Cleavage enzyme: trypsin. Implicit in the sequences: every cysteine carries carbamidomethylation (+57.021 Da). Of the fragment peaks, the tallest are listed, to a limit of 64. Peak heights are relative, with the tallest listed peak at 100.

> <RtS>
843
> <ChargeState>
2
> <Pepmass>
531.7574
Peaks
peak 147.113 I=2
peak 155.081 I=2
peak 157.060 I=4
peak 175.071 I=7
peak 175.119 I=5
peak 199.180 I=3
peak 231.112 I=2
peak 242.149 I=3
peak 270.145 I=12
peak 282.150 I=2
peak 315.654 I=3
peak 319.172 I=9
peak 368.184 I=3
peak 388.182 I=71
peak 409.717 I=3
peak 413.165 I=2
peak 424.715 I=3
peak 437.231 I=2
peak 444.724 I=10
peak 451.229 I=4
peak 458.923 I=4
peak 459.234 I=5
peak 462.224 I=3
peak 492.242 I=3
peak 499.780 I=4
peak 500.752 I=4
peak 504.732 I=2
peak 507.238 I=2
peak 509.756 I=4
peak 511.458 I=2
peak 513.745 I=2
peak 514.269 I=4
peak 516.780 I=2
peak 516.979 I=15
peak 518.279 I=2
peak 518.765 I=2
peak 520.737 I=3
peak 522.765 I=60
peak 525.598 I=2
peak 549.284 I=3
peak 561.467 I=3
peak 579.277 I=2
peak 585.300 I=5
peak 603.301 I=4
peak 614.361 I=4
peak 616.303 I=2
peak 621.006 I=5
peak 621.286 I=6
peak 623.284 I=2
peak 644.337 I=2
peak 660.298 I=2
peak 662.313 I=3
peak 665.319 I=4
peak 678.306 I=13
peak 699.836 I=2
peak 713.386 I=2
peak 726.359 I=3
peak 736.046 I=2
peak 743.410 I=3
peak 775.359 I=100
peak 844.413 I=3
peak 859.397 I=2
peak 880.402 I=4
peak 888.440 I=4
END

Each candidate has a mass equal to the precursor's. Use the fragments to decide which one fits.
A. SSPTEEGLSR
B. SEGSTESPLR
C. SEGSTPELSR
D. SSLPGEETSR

Selected: D, SSLPGEETSR. A count of matched b and y ions gives 4 for A, 1 for B, 1 for C and 9 for D.

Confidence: 99%
Peaks accounted for:
y7 775.36
y7 2+ 388.18
y6 678.31
b3-H2O 270.15
y8 2+ 444.72
b2 175.07
y5 621.29
y1 175.12
b2-H2O 157.06
y8 888.44
y4 492.24
y6-H2O 660.30
int PG 155.08
int PGEE 413.17